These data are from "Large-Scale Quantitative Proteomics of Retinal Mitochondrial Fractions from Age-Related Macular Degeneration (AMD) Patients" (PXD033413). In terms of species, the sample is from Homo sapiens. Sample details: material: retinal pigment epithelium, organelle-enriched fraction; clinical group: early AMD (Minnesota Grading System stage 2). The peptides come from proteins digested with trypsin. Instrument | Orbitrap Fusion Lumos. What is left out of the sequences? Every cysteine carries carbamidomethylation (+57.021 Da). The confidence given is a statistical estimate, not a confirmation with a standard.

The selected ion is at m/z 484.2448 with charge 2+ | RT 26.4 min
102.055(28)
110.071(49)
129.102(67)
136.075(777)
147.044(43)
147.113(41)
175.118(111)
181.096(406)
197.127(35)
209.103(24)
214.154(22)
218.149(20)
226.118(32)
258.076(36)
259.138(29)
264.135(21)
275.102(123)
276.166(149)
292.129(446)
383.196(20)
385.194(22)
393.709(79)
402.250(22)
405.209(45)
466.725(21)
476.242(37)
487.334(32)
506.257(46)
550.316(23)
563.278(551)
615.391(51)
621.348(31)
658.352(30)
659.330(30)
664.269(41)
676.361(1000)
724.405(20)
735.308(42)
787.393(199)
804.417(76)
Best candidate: YQIGTETR
Confidence: 0.99
Elemental formula: C41H66N12O15
Cleavages seen: 7 of 7
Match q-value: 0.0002
Species: Homo sapiens
Specificity: one end was not made by the enzyme
Order taken from the database: none
Peak annotations:
ion	m/z
E immonium	102.055
Y immonium	136.075
y1	175.118
y2-NH3	259.138
a2	264.135
b2-NH3	275.102
y2	276.166
b2	292.129
y7-H2O++	393.709
b3	405.209
y4	506.257
b5	563.278
y6-H2O	658.352
y6-NH3	659.330
y6	676.361
y7-NH3	787.393
y7	804.417